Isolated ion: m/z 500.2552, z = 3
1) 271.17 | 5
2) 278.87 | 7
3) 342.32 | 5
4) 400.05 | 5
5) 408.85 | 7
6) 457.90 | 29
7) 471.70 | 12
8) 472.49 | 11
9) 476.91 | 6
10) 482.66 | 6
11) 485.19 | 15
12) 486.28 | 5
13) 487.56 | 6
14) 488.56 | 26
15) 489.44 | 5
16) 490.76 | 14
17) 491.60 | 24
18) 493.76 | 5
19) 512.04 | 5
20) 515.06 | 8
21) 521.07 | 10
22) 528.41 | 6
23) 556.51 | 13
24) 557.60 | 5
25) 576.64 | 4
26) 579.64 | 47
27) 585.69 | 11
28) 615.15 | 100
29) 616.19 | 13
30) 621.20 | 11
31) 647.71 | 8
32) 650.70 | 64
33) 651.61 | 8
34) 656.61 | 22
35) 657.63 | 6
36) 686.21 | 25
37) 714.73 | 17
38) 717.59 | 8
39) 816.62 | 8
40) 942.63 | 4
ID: AGAAAEDDAVVEKPR
Probability: 0.99
Formula: C62H103N19O24
Theoretical neutral mass: 1497.7423 Da
Share of listed intensity explained: 45%
Cleavages seen: 6 of 14
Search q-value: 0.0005
Residues whose order the peaks leave open: D7-R15
Explained peaks: 271.17 = b4+, 515.06 = y9++, 579.64 = y10++, 615.15 = y11++, 650.70 = y12++, 686.21 = y13++, 714.73 = y14++

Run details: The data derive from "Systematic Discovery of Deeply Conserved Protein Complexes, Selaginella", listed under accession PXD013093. In terms of species, the sample is from Selaginella moellendorffii. Recorded for this sample: run type: fraction series; material: green tissue; extract: native protein extract, size exclusion chromatography; fraction: SEC fraction 20. Cleavage enzyme: trypsin. The spectra were recorded on Orbitrap Fusion Lumos. Expect fragment mass errors of up to 0.5 m/z.